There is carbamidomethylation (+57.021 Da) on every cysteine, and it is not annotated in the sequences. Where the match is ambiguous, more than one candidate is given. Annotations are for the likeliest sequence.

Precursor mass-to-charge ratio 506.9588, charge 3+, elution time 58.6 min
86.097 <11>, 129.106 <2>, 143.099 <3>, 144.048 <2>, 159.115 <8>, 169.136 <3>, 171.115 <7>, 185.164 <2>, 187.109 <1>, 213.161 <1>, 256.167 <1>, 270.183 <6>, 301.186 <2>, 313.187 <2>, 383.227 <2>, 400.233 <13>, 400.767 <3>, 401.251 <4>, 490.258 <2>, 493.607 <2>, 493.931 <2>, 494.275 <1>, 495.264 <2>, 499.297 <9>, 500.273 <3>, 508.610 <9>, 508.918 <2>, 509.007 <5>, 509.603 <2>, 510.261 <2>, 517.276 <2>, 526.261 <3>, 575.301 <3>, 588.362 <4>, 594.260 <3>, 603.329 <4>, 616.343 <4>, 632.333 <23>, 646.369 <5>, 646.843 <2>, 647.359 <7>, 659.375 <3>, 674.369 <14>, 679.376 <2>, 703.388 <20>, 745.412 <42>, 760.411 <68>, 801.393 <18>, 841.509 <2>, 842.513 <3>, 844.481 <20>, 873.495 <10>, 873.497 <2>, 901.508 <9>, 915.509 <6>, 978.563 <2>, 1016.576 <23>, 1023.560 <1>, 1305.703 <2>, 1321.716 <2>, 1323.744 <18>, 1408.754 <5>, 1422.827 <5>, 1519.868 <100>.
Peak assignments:
b9	1016.576
L/I immonium	86.097
y3++	159.115
b9-NH3++	500.273
y8	978.563
y2-NH3	187.109
Top hit: QIVAESIFKWIKG
Probability correct: 0.50
Other contenders: none of these 0.50
Neutral mass: 1517.855 Da

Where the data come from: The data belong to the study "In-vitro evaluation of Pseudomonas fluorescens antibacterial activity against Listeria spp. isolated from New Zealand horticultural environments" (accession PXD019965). Organism(s): Pseudomonas fluorescens. Sample details: material: cells; medium: BHI broth; time: 24 h growth; extract: whole-cell lysate, tryptic digest. The proteins were cleaved with trypsin. Data were collected on TripleTOF 6600.